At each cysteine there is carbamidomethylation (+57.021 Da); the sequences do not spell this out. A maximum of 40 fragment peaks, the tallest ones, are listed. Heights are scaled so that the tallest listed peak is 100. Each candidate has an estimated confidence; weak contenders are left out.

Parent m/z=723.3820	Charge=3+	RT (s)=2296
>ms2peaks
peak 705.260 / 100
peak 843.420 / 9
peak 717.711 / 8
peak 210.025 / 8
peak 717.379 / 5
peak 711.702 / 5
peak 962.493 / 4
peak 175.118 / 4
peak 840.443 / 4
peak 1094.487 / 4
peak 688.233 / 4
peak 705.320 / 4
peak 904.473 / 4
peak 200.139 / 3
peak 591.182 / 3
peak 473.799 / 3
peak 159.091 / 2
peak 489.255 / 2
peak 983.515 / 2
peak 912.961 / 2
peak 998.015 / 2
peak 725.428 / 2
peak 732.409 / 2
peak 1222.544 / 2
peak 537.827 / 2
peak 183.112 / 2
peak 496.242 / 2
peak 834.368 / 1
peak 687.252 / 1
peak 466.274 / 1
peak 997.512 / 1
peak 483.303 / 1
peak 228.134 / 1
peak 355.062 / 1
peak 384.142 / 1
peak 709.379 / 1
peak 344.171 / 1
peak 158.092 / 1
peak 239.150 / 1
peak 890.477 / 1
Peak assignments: y1+ +R (175.118); y3+ +QW (489.255); y6+ +ESE (834.368); y8+ +PY (1094.487); y9+ +Q (1222.544); y13++ (843.420); b2+ +QV (228.134); b4+ +VR (483.303); b8++ (473.799); b9++ +Q (537.827); b12++ +PYE (732.409); b14++ +SE (840.443); b15++ +Q (904.473); b16++ +W (997.512); y1-NH3+ (158.092); y2-NH3+ (344.171); y14-NH3++ (912.961); y15-NH3++ (962.493); b4-NH3+ (466.274); a2+ (200.139); precursor-H2O+++ (717.379); precursor-NH3+++ (717.711); immonium W (159.091); b16++ iso1 (998.015)
Hits: {"QVVRPPLRQPYESEQWR": "99%"}
PTMs: none
Chemical formula: C97H150N30O27
Matched intensity: 34%
Backbone bonds with an ion: 9 of 16
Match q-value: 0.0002
Peptide ends: one end was not made by the enzyme
Order not shown by the fragments: Q1-V2, V3-R4, P5-R8, P10-Y11, S13-E14

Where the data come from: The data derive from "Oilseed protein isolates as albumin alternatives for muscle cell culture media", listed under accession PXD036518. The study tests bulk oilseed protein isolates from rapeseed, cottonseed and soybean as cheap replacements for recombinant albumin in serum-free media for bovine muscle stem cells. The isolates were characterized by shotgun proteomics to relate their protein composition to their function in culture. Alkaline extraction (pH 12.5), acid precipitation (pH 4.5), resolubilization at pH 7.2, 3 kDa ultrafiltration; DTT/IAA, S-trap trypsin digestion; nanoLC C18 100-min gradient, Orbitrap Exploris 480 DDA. Recorded for this sample: organism: Brassica napus; material: rapeseed protein isolate; extract: alkaline extraction, acid precipitation, soluble at pH 7.2, ultrafiltration 3 kDa. Protease: trypsin. The fragmentation method was HCD, and the measurements were made on Orbitrap Exploris 480.